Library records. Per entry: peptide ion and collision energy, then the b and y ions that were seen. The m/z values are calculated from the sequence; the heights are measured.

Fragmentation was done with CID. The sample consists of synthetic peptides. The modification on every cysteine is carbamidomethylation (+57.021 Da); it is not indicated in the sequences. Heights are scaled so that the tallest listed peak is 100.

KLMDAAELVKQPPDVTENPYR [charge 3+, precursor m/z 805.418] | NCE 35
338.182	1	y2+
373.227	1	b3+
390.188	2	y6++
435.235	3	y3+
436.731	1	b8++
439.722	2	y7++
488.254	5	b4+
545.762	6	y9++
549.278	8	y4+
550.313	2	b10++
559.291	3	b5+
594.288	100	y10++
614.342	16	b11++
630.328	3	b6+
658.318	4	y11++
662.868	6	b12++
678.321	4	y5+
711.395	2	b13++
722.365	15	y12++
759.371	5	b7+
768.908	16	b14++
771.899	11	y13++
779.368	15	y6+
828.441	5	y14++
868.966	3	b16++
872.455	6	b8+
878.437	13	y7+
892.963	6	y15++
928.481	11	y16++
933.487	8	b17++
964.000	13	y17++
971.523	19	b9+
993.464	5	y8+
1021.513	6	y18++
1087.033	19	y19++
1090.516	14	y9+
1099.618	18	b10+
1120.567	3	b20++
1143.575	22	y20++
1187.569	50	y10+
1227.677	18	b11+
1315.628	5	y11+
1443.723	2	y12+

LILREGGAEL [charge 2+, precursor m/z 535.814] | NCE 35
227.175	29	b2+
261.145	6	y2+
332.182	2	y3+
340.259	5	b3+
389.203	8	y4+
405.745	8	b8++
422.730	9	y8++
446.225	4	y5+
470.267	95	b9++
479.272	9	y9++
496.361	19	b4+
575.267	6	y6+
625.403	9	b5+
682.425	13	b6+
731.368	17	y7+
739.446	10	b7+
810.483	43	b8+
844.452	100	y8+
939.526	39	b9+
957.536	3	y9+

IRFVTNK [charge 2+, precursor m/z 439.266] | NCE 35
147.113	24	y1+
261.156	25	y2+
270.192	19	b2+
309.192	12	b5++
362.203	23	y3+
366.214	14	b6++
382.724	11	y6++
417.261	33	b3+
461.272	4	y4+
516.329	91	b4+
608.340	27	y5+
617.377	80	b5+
731.420	100	b6+
764.441	3	y6+

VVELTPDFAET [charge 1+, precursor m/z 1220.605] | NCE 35
441.271	1	b4+
542.318	11	b5+
679.293	100	y6+
754.398	4	b7+
780.341	31	y7+
893.425	21	y8+
901.467	26	b8+
972.504	53	b9+
1022.468	17	y9+
1101.546	96	b10+
1121.536	1	y10+

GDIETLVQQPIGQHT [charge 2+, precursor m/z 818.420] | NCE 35
257.124	2	y2+
385.183	2	y3+
415.182	2	b4+
442.204	20	y4+
516.230	4	b5+
555.289	3	y5+
611.333	22	y11++
629.314	26	b6+
652.341	100	y6+
675.854	4	y12++
728.383	52	b7+
732.396	2	y13++
758.891	9	b14++
780.400	33	y7+
856.441	25	b8+
908.458	49	y8+
984.500	57	b9+
1007.527	47	y9+
1081.552	2	b10+
1120.611	11	y10+
1194.636	22	b11+
1221.659	9	y11+
1251.658	2	b12+
1379.717	3	b13+

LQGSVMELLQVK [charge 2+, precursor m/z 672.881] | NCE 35
242.150	16	b2+
246.181	3	y2+
299.171	4	b3+
374.240	14	y3+
386.203	3	b4+
485.272	6	b5+
487.324	17	y4+
552.310	1	y10++
600.408	12	y5+
616.312	17	b6+
729.451	14	y6+
745.355	3	b7+
858.439	8	b8+
860.491	47	y7+
959.559	17	y8+
971.523	11	b9+
1046.591	9	y9+
1099.582	7	b10+
1103.613	100	y10+
1198.650	10	b11+

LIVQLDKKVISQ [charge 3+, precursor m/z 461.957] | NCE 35
227.175	10	b2+
529.814	4	y9++
575.882	3	b10++
579.348	100	y10++
619.398	7	b11++
635.890	19	y11++